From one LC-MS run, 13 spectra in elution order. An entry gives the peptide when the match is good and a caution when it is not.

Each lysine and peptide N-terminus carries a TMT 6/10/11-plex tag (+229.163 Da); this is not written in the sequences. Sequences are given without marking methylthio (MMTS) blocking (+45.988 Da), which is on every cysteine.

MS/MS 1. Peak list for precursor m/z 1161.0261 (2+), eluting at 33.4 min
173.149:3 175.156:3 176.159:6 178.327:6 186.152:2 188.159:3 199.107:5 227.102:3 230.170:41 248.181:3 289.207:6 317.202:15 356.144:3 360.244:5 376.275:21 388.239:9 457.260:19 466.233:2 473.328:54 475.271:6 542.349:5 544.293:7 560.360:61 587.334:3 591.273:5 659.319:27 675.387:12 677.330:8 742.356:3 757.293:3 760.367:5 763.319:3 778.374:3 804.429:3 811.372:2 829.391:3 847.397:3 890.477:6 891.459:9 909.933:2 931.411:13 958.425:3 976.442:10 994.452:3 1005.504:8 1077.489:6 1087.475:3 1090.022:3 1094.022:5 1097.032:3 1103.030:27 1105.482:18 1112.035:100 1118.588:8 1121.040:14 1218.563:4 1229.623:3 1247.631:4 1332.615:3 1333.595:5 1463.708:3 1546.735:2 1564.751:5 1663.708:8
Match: SASSDTSEELNS(ph)Q(deam)DSPK
Conf.: 0.75
Alternative assignments: SASSDTSEELN(deam)S(ph)QDSPK 0.05; SASSDTS(ph)EELNSQDSPK isolated at M+1 0.05
Peak identities (first sequence):
* 376.275 = y1
* 473.328 = y2
* 560.360 = y3
* 675.387 = y4
* 804.429 = y5
* 317.202 = b1
* 388.239 = b2
* 475.271 = b3
* 677.330 = b5
* 778.374 = b6
* 994.452 = b8
* 542.349 = y3-H2O
* 591.273 = y8-NH3(2+)
* 1229.623 = y9-H3PO4
* 1546.735 = y12-H3PO4
* 457.260 = b3-H2O
* 544.293 = b4-H2O
* 659.319 = b5-H2O
* 760.367 = b6-H2O
* 847.397 = b7-H2O
* 976.442 = b8-H2O
* 1105.482 = b9-H2O
* 1218.563 = b10-H2O
* 1332.615 = b11-H2O
* 1333.595 = b11-NH3
* 1663.708 = b14-H3PO4
* 289.207 = a1
* 360.244 = a2
* 1112.035 = p-H3PO4(2+)
* 230.170 = whole tag

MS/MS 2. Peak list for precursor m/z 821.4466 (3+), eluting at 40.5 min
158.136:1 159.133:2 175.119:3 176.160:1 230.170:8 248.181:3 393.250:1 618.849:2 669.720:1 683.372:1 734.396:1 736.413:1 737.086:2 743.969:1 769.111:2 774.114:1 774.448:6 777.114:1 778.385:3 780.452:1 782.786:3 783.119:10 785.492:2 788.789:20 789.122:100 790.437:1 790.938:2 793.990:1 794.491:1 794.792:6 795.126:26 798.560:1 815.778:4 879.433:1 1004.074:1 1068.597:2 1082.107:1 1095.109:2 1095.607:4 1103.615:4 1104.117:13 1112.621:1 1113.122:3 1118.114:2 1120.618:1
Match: Q(deam)KS(ph)LTEKTPTGNFSR
Conf.: 0.85
Alternative assignments: none of these 0.15
Molecular formula: C96[13C]12H180N24[15N]3O35P | Theoretical neutral mass: 2461.3186 Da | Backbone bonds with an ion: 6 of 14
Peak identities:
* 175.119 = y1
* 778.385 = y7
* 879.433 = y8
* 618.849 = y9(2+)
* 683.372 = y10(2+)
* 790.437 = y12(2+)
* 785.492 = b3-H3PO4
* 393.250 = b3-H3PO4(2+)
* 793.990 = b8-H3PO4(2+)
* 788.789 = p-H3PO4(3+)
* 815.778 = p-NH3(3+)
* 230.170 = whole tag
* 790.938 = y12(2+)+i
* 794.491 = b8-H3PO4(2+)+i

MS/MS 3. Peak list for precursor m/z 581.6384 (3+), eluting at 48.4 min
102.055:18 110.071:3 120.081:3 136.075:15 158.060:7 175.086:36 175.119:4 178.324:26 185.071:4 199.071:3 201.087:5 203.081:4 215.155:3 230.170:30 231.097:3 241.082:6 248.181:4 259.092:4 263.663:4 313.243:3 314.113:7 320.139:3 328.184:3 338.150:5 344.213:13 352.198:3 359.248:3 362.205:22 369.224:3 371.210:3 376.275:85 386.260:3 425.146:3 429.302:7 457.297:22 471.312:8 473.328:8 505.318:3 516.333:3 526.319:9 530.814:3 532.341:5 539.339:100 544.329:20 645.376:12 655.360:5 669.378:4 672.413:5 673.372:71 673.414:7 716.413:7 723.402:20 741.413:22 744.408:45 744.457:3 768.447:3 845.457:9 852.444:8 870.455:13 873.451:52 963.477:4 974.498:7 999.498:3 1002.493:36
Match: NISEAEEW(ox)YK
Conf.: 0.90
Alternative assignments: nothing close
Molecular formula: C73[13C]8H121N15[15N]2O25 | Theoretical neutral mass: 1741.8929 Da | Backbone bonds with an ion: 9 of 9
Peak identities:
* 376.275 = y1
* 539.339 = y2
* 741.413 = y3
* 371.210 = y3(2+)
* 870.455 = y4
* 999.498 = y5
* 344.213 = b1
* 457.297 = b2
* 544.329 = b3
* 673.372 = b4
* 744.408 = b5
* 873.451 = b6
* 1002.493 = b7
* 359.248 = y1-NH3
* 723.402 = y3-H2O
* 852.444 = y4-H2O
* 526.319 = b3-H2O
* 655.360 = b4-H2O
* 429.302 = a2
* 516.333 = a3
* 645.376 = a4
* 716.413 = a5
* 845.457 = a6
* 974.498 = a7
* 201.087 = int EA
* 231.097 = int EE-CO
* 241.082 = int EE-H2O
* 259.092 = int EE
* 102.055 = E immonium
* 136.075 = Y immonium
* 230.170 = whole tag

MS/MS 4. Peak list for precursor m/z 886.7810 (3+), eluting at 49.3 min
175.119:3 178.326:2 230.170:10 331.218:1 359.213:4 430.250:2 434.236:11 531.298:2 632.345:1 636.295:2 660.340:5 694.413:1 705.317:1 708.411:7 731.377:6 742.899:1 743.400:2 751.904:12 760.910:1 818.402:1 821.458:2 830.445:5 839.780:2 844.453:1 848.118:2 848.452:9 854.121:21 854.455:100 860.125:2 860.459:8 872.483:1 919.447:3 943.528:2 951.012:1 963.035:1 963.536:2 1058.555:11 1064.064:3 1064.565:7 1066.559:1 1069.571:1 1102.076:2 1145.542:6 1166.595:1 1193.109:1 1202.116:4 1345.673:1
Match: EATQ(deam)AVLDKPET(ph)LSSDASTR
Conf.: 0.90
Alternative assignments: nothing close
Molecular formula: C103[13C]8H187N26[15N]2O44P | Theoretical neutral mass: 2657.3203 Da | Backbone bonds with an ion: 13 of 19
Peak identities:
* 175.119 = y1
* 434.236 = y4
* 636.295 = y6
* 359.213 = b1
* 430.250 = b2
* 531.298 = b3
* 660.340 = b4
* 731.377 = b5
* 830.445 = b6
* 943.528 = b7
* 1058.555 = b8
* 708.411 = b9(2+)
* 821.458 = b11(2+)
* 705.317 = y7-H2O
* 818.402 = y8-H2O
* 919.447 = y9-H3PO4
* 1145.542 = y11-H3PO4
* 751.904 = y12-H3PO4(2+)
* 951.012 = y16-H3PO4(2+)
* 963.035 = b14-H3PO4(2+)
* 1064.064 = b16-H3PO4(2+)
* 331.218 = a1
* 632.345 = a4
* 854.121 = p-H3PO4(3+)
* 230.170 = whole tag
* 963.536 = b14-H3PO4(2+)+i
* 1064.565 = b16-H3PO4(2+)+i

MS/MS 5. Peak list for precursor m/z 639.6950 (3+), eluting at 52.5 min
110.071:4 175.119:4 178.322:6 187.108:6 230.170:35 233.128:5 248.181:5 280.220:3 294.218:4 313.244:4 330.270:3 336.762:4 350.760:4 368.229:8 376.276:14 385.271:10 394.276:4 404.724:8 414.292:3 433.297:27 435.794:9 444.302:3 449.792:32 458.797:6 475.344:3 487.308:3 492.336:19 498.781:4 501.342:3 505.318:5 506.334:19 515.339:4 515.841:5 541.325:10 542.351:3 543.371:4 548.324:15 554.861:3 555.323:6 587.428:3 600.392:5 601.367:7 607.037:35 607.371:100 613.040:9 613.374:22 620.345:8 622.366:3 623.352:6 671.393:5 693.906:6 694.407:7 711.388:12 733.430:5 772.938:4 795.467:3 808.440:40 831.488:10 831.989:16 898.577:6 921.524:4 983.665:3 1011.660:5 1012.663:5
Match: KLS(ph)ELPYNGK isolated at M+1
Conf.: 0.85
Alternative assignments: KLSELPY(ph)N(deam)GK 0.10
Molecular formula: C76[13C]12H146N16[15N]3O25P | Theoretical neutral mass: 1915.0789 Da | Backbone bonds with an ion: 6 of 9
Peak identities (first sequence):
* 376.276 = y1
* 433.297 = y2
* 587.428 = b1
* 294.218 = b1(2+)
* 350.760 = b2(2+)
* 498.781 = b4(2+)
* 555.323 = b5(2+)
* 385.271 = b3-H3PO4(2+)
* 898.577 = b4-H3PO4
* 449.792 = b4-H3PO4(2+)
* 1011.660 = b5-H3PO4
* 506.334 = b5-H3PO4(2+)
* 554.861 = b6-H3PO4(2+)
* 230.170 = whole tag
* 1012.663 = b5-H3PO4+i

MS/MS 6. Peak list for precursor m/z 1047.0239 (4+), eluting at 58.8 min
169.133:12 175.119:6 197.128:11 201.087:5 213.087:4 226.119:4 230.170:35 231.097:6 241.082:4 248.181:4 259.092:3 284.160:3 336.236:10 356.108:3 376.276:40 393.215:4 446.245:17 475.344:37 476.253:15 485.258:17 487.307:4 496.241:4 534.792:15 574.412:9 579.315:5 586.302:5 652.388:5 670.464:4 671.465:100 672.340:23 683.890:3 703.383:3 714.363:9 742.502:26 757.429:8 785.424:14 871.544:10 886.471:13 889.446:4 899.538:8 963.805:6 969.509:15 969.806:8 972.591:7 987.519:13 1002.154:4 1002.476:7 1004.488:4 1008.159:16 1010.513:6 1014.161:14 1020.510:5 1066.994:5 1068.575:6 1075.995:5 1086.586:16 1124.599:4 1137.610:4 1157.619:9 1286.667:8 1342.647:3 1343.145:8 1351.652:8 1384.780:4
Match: SEPELTTVAEVDES(ph)N(deam)GEEKSEPVSETEAPVVK isolated at M+1
Conf.: 0.70
Alternative assignments: SEPELTTVAEVDESNGEEKSEPVS(ph)ETEAPVVK isolated at M+2 0.05; SEPELTTVAEVDESNGEEKS(ph)EPVSETEAPVVK isolated at M+2 0.05; SEPELTTVAEVDES(ph)NGEEKSEPVSETEAPVVK isolated at M+2 0.05
Peak identities (first sequence):
* 376.276 = y1
* 475.344 = y2
* 574.412 = y3
* 671.465 = y4
* 336.236 = y4(2+)
* 742.502 = y5
* 871.544 = y6
* 972.591 = y7
* 1384.780 = y11
* 1342.647 = y20(2+)
* 446.245 = b2
* 672.340 = b4
* 785.424 = b5
* 886.471 = b6
* 987.519 = b7
* 1086.586 = b8
* 1157.619 = b9
* 1286.667 = b10
* 683.890 = y11-H2O(2+)
* 969.509 = b7-H2O
* 1068.575 = b8-H2O
* 1351.652 = b21-H3PO4(2+)
* 757.429 = a5
* 169.133 = int PV-CO
* 197.128 = int PV
* 201.087 = int AE
* 213.087 = int ET-H2O
* 231.097 = int ET
* 241.082 = int EE-H2O
* 259.092 = int EE
* 284.160 = int PVS
* 487.307 = int EK
* 703.383 = int EEKS
* 230.170 = whole tag
* 1343.145 = y20(2+)+i

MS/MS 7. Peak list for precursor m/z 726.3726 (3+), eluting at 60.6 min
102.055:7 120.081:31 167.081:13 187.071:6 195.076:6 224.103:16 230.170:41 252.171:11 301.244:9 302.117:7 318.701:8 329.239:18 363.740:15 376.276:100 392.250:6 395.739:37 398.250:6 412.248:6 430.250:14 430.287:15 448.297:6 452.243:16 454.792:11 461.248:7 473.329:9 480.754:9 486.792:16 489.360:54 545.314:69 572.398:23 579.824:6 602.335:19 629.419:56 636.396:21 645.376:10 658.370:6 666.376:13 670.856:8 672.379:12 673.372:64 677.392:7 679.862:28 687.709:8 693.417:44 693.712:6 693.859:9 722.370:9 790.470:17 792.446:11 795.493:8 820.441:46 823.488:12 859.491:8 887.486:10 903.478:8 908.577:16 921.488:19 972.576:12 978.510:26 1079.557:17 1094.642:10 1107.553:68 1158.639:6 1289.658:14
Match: VTN(deam)GAFT(ph)GEISPGM(ox)IK
Conf.: 0.85
Alternative assignments: none of these 0.15
Molecular formula: C87[13C]8H156N19[15N]2O32PS | Theoretical neutral mass: 2176.0893 Da | Backbone bonds with an ion: 11 of 15
Peak identities:
* 376.276 = y1
* 489.360 = y2
* 636.396 = y3
* 318.701 = y3(2+)
* 693.417 = y4
* 790.470 = y5
* 395.739 = y5(2+)
* 329.239 = b1
* 430.287 = b2
* 545.314 = b3
* 602.335 = b4
* 673.372 = b5
* 820.441 = b6
* 572.398 = y3-CH4SO
* 629.419 = y4-CH4SO
* 363.740 = y5-CH4SO(2+)
* 859.491 = y6-H2O
* 430.250 = y6-H2O(2+)
* 972.576 = y7-H2O
* 486.792 = y7-H2O(2+)
* 1158.639 = y9-H2O
* 579.824 = y9-H2O(2+)
* 903.478 = b7-H3PO4
* 1289.658 = b11-H3PO4
* 301.244 = a1
* 645.376 = a5
* 792.446 = a6
* 693.712 = p-H3PO4(3+)
* 187.071 = int GE
* 302.117 = int PGM(ox)
* 102.055 = E immonium
* 120.081 = F immonium
* 230.170 = whole tag

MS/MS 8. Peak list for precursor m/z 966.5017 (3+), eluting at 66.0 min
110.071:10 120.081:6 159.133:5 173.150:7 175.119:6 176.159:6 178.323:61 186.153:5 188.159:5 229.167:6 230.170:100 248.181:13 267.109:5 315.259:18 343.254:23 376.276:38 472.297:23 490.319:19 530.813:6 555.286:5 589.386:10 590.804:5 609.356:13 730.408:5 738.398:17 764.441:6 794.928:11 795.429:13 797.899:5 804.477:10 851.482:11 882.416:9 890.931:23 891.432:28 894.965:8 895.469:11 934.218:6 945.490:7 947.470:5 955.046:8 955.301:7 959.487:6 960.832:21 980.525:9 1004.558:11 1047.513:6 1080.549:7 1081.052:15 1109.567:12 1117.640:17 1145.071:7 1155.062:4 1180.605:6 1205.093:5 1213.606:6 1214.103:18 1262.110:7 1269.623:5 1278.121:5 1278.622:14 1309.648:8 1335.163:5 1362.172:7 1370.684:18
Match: IQ(deam)HELEEAEERADIAESQVNK
Conf.: 0.50
Alternative assignments: LQ(deam)HELEEAEERADIAESQVNK 0.50
Peak identities (first sequence):
* 376.276 = y1
* 490.319 = y2
* 589.386 = y3
* 804.477 = y5
* 1004.558 = y7
* 1117.640 = y8
* 730.408 = y11(2+)
* 794.928 = y12(2+)
* 894.965 = y14(2+)
* 959.487 = y15(2+)
* 1080.549 = y17(2+)
* 1145.071 = y18(2+)
* 1213.606 = y19(2+)
* 1278.121 = y20(2+)
* 343.254 = b1
* 472.297 = b2
* 609.356 = b3
* 738.398 = b4
* 851.482 = b5
* 980.525 = b6
* 1109.567 = b7
* 555.286 = b7(2+)
* 1180.605 = b8
* 590.804 = b8(2+)
* 1309.648 = b9
* 797.899 = b11(2+)
* 890.931 = b13(2+)
* 947.470 = b14(2+)
* 1047.513 = b16(2+)
* 1155.062 = b18(2+)
* 1205.093 = y19-NH3(2+)
* 882.416 = b13-NH3(2+)
* 315.259 = a1
* 960.832 = p-NH3(3+)
* 267.109 = int Q(deam)H
* 110.071 = H immonium
* 230.170 = whole tag
* 795.429 = y12(2+)+i
* 891.432 = b13(2+)+i
* 895.469 = y14(2+)+i
* 1081.052 = y17(2+)+i
* 1278.622 = y20(2+)+i

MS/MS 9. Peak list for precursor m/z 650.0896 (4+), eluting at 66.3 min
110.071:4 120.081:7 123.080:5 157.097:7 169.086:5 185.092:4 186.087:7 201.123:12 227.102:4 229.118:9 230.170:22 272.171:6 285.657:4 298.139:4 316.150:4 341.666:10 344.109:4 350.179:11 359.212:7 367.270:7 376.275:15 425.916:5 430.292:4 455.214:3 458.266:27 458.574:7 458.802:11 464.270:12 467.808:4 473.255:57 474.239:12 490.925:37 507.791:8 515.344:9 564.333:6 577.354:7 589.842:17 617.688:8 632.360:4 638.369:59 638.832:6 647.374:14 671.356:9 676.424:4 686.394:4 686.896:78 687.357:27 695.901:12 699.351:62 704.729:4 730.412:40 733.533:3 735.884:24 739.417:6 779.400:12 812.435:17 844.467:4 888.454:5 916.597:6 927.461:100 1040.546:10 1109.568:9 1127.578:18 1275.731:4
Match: ENPQ(deam)LDISPPCLGGS(ph)KK
Conf.: 0.85
Alternative assignments: EN(deam)PQLDISPPCLGGS(ph)KK 0.05
Molecular formula: C101[13C]12H189N23[15N]3O36PS2 | Theoretical neutral mass: 2596.3250 Da | Backbone bonds with an ion: 13 of 16
Peak identities (first sequence):
* 376.275 = y1
* 733.533 = y2
* 367.270 = y2(2+)
* 507.791 = y5(2+)
* 564.333 = y6(2+)
* 638.832 = y7(2+)
* 687.357 = y8(2+)
* 458.574 = y8(3+)
* 735.884 = y9(2+)
* 490.925 = y9(3+)
* 779.400 = y10(2+)
* 359.212 = b1
* 473.255 = b2
* 699.351 = b4
* 812.435 = b5
* 927.461 = b6
* 1040.546 = b7
* 1127.578 = b8
* 430.292 = y4-H3PO4(2+)
* 916.597 = y5-H3PO4
* 458.802 = y5-H3PO4(2+)
* 515.344 = y6-H3PO4(2+)
* 589.842 = y7-H3PO4(2+)
* 1275.731 = y8-H3PO4
* 638.369 = y8-H3PO4(2+)
* 686.896 = y9-H3PO4(2+)
* 730.412 = y10-H3PO4(2+)
* 844.467 = y12-H3PO4(2+)
* 1109.568 = b8-H2O
* 671.356 = a4
* 157.097 = int SP-CO
* 185.092 = int SP
* 201.123 = int IS
* 227.102 = int PQ(deam)
* 229.118 = int LD
* 298.139 = int DIS-H2O
* 316.150 = int DIS
* 344.109 = int PPC
* 455.214 = int PQ(deam)LD
* 230.170 = whole tag

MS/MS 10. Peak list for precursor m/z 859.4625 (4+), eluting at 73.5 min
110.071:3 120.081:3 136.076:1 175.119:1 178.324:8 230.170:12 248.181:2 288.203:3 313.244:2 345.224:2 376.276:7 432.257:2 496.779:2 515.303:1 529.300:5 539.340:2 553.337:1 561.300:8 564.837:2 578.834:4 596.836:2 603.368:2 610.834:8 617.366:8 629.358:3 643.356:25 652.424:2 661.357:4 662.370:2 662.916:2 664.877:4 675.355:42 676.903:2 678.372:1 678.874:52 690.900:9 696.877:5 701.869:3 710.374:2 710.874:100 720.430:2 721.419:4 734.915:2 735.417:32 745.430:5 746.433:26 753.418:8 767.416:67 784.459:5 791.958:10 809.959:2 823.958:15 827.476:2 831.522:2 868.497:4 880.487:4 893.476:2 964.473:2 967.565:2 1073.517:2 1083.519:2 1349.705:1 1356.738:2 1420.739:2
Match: VFADYEEYIKCQDKVSELYK isolated at M+2
Conf.: 0.90
Alternative assignments: nothing close
Molecular formula: C146[13C]16H250N28[15N]4O44S2 | Theoretical neutral mass: 3431.8168 Da | Backbone bonds with an ion: 10 of 19
Peak identities:
* 376.276 = y1
* 539.340 = y2
* 652.424 = y3
* 868.497 = y5
* 967.565 = y6
* 662.916 = y7(2+)
* 720.430 = y8(2+)
* 784.459 = y9(2+)
* 662.370 = b4
* 1083.519 = b7
* 120.081 = F immonium
* 136.076 = Y immonium
* 230.170 = whole tag

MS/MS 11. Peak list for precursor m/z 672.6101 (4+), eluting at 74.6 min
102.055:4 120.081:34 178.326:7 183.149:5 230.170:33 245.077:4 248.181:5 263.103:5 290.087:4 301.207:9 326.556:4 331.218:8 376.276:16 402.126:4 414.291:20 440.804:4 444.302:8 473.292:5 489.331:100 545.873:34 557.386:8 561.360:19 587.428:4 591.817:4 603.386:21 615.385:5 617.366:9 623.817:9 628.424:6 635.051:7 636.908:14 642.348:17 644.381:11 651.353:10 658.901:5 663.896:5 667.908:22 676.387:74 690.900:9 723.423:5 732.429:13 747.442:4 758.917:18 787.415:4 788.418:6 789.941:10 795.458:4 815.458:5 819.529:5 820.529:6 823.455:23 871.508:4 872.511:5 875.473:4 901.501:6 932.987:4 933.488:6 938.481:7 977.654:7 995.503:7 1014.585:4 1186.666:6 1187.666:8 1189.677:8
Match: ALFDFN(deam)GNDEEDLPFKK
Conf.: 0.99
Alternative assignments: nothing close
Molecular formula: C115[13C]12H190N23[15N]3O37 | Theoretical neutral mass: 2686.4099 Da | Backbone bonds with an ion: 15 of 16
Peak identities:
* 376.276 = y1
* 440.804 = y3(2+)
* 977.654 = y4
* 489.331 = y4(2+)
* 326.556 = y4(3+)
* 545.873 = y5(2+)
* 603.386 = y6(2+)
* 667.908 = y7(2+)
* 732.429 = y8(2+)
* 789.941 = y9(2+)
* 875.473 = y11(2+)
* 932.987 = y12(2+)
* 301.207 = b1
* 414.291 = b2
* 561.360 = b3
* 676.387 = b4
* 823.455 = b5
* 938.481 = b6
* 995.503 = b7
* 658.901 = y7-H2O(2+)
* 723.423 = y8-H2O(2+)
* 795.458 = a5
* 245.077 = int DE
* 263.103 = int FD
* 402.126 = int N(deam)GND
* 102.055 = E immonium
* 120.081 = F immonium
* 230.170 = whole tag
* 933.488 = y12(2+)+i

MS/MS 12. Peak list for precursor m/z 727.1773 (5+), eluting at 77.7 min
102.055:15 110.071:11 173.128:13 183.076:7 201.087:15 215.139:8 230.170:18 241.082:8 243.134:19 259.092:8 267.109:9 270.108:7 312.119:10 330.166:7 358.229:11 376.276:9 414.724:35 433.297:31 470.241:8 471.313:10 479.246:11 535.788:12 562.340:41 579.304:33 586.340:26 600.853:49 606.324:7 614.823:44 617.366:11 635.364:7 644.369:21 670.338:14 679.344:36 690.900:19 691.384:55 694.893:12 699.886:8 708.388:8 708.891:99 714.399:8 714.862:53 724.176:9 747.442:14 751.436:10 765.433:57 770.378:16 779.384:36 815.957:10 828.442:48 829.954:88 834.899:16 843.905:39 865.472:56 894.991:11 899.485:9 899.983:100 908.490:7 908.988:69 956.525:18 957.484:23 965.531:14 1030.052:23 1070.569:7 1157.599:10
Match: QVEQEKSDLQAALEEVEGSLEHEESK isolated at M+3
Conf.: 0.20
Alternative assignments: QVEQEKSDLQ(deam)AALEEVEGSLEHEESK isolated at M+2 0.10; none of these 0.70
Peak identities (first sequence):
* 376.276 = y1
* 358.229 = b1
* 586.340 = b3
* 714.399 = b4
* 600.853 = b6(2+)
* 644.369 = b7(2+)
* 635.364 = b7-H2O(2+)
* 1070.569 = b15-NH3(2+)
* 102.055 = E immonium
* 110.071 = H immonium
* 230.170 = whole tag

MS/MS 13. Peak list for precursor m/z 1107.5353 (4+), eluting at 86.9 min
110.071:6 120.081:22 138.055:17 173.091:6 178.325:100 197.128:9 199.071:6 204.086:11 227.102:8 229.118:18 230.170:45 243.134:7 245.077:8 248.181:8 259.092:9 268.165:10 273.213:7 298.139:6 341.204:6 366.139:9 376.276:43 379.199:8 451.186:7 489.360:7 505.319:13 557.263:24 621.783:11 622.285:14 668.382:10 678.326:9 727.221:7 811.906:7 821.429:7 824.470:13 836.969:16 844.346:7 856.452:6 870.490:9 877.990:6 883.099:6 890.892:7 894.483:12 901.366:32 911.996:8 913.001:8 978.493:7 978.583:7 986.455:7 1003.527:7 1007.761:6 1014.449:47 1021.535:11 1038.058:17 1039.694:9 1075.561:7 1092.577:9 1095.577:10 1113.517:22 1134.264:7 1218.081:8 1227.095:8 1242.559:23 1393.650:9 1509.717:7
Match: AGQY(ph)DGLVELATICALCNDSSLDFNETKGVYEK isolated at M+1
Conf.: 0.90
Alternative assignments: nothing close
Molecular formula: C180[13C]12H305N41[15N]3O64PS4 | Theoretical neutral mass: 4425.0898 Da | Backbone bonds with an ion: 15 of 32
Peak identities:
* 376.276 = y1
* 505.319 = y2
* 668.382 = y3
* 824.470 = y5
* 836.969 = y10(2+)
* 894.483 = y11(2+)
* 1038.058 = y14(2+)
* 1095.577 = y15(2+)
* 1227.095 = y17(2+)
* 1393.650 = y20(2+)
* 844.346 = b5
* 901.366 = b6
* 1014.449 = b7
* 1113.517 = b8
* 1242.559 = b9
* 1218.081 = y17-H2O(2+)
* 1509.717 = b12-H2O
* 273.213 = a1
* 986.455 = a7
* 120.081 = F immonium
* 230.170 = whole tag

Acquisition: Species: Mus musculus. The study asks how the natural compound Corylin delays aging in mice, using proteome, phosphoproteome and lysine acetylome profiling of quadriceps, kidney and liver from male and female mice. Young, aged, and aged Corylin-treated mice are compared, with samples multiplexed by TMT 10-plex labeling alongside a pooled reference channel. These runs are the phosphoproteome part. Sample details: strain: C57BL/6J; material: quadriceps muscle; extract: TiO2 phosphopeptide enrichment (acetyl-lysine flow-through); sex: male; mixed groups: young, aged, aged + Corylin, pooled reference. Enzyme used for proteolysis: trypsin. Measurements were performed with Orbitrap Fusion Lumos as the instrument.